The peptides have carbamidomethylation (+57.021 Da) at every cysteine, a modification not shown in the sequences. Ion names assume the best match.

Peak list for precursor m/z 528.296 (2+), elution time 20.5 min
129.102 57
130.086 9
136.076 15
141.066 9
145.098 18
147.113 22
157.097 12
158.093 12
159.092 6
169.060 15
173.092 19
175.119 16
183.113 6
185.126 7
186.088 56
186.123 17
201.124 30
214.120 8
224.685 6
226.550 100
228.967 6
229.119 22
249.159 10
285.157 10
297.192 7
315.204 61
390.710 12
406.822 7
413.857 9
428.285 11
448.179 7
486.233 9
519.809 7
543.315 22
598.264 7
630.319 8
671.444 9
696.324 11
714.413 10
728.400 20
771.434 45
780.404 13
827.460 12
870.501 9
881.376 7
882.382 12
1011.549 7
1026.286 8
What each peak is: y1 = 147.113; y3 = 315.204; y4 = 428.285; y8 = 714.413; y9 = 771.434; y10 = 870.501; b2 = 186.088; b3 = 285.157; b6 = 486.233; y1-18 = 129.102; y1-17 = 130.086; y2-17 = 201.124; y3-18 = 297.192; b2-17 = 169.060; a2 = 158.093; int VGG = 214.120
Likeliest peptide: ANVGGSAALPAK
Assignment confidence: very high
Runners-up: n/a
Modified residues: none
Cleavages seen: 7 of 11
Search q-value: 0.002
Source protein: Ubiquitin carboxyl-terminal hydrolase (FOMPIDRAFT_161665, S8DTB6)
Observed mass: 1054.577 Da
Order not fixed by the main ion series: A1-N2, G5-S6, P10-A11

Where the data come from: The specimen is from Fomitopsis pinicola. For digestion, trypsin was used. Tandem mass spectra were obtained on Orbitrap Exploris 480.